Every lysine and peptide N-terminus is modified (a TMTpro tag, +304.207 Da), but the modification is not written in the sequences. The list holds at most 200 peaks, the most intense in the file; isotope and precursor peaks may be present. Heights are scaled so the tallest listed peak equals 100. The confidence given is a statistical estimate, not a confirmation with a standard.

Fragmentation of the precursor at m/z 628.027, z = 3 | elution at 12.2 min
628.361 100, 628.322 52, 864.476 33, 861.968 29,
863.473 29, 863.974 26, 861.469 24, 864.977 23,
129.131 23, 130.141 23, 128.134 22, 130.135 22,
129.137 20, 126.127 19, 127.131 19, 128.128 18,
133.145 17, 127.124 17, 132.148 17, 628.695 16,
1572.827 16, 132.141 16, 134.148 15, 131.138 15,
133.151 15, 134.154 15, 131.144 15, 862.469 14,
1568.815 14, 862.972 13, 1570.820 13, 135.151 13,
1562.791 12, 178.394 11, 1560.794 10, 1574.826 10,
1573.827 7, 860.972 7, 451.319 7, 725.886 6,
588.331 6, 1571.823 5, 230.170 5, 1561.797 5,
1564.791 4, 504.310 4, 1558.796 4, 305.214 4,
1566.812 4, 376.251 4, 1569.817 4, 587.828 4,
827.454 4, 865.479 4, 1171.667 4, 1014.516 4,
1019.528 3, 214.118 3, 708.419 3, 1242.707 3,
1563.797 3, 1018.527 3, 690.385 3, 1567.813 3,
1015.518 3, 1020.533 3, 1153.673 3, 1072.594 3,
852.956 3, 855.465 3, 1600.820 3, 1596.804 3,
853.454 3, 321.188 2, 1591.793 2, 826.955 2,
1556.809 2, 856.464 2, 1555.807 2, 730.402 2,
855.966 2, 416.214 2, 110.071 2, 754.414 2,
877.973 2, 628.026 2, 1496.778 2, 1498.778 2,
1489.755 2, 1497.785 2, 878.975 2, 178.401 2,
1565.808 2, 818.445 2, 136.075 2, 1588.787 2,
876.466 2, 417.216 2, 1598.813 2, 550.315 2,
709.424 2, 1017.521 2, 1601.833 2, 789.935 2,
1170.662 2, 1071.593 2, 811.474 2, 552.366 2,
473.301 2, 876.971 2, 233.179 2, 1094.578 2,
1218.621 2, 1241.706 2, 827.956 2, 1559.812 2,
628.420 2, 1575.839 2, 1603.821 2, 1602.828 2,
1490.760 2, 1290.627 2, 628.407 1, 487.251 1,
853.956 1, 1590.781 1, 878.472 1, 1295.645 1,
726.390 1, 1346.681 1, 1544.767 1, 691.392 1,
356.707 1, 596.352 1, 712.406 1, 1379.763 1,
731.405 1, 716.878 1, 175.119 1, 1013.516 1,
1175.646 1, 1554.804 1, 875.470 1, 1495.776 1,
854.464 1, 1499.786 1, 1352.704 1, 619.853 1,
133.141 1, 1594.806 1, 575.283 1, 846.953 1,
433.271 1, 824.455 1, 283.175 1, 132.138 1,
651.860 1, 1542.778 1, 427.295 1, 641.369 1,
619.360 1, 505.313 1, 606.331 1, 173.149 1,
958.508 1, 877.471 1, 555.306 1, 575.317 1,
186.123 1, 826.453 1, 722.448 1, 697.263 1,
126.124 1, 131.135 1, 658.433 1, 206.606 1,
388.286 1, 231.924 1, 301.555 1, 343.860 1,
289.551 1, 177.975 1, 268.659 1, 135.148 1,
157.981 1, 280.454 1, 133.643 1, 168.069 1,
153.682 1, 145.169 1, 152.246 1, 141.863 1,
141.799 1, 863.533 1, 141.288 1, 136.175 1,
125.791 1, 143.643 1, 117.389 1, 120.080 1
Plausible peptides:
* AQHAVILDQEK plus a sodium ion in place of a proton (+21.982 Da), site not determined, probability 40%
Ion assignments: y1 (451.319), y3 (708.419), y5 (958.508), y6 (1071.593), y7 (1170.662), y8 (1241.706), b1 (376.251), b2 (504.310), b3 (641.369), b3^2 (321.188), b4 (712.406), b4^2 (356.707), b5 (811.474), b8^2 (587.828), b9^2 (651.860), precursor^3 (628.026), imm(H) (110.071), cleaved tag (305.214), tag reporter (126.124), tag reporter (126.127), tag reporter (127.124), tag reporter (127.131), tag reporter (128.128), tag reporter (128.134), tag reporter (129.131), tag reporter (129.137), tag reporter (130.135), tag reporter (130.141), tag reporter (131.135), tag reporter (131.138), tag reporter (131.144), tag reporter (132.138), tag reporter (132.141), tag reporter (132.148), tag reporter (133.141), tag reporter (133.145), tag reporter (133.151), tag reporter (134.148), tag reporter (134.154), tag reporter (135.148), tag reporter (135.151), b2 M+1 (505.313), y3 M+1 (709.424)

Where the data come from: The sample is from Saccharomyces cerevisiae. Recorded for this sample: strain: W303; material: cells; genotype: wild type; medium: YEPD (yeast extract, peptone, glucose); method: TMT isobaric labelling. The peptides come from proteins digested with trypsin. Ion dissociation was performed by HCD.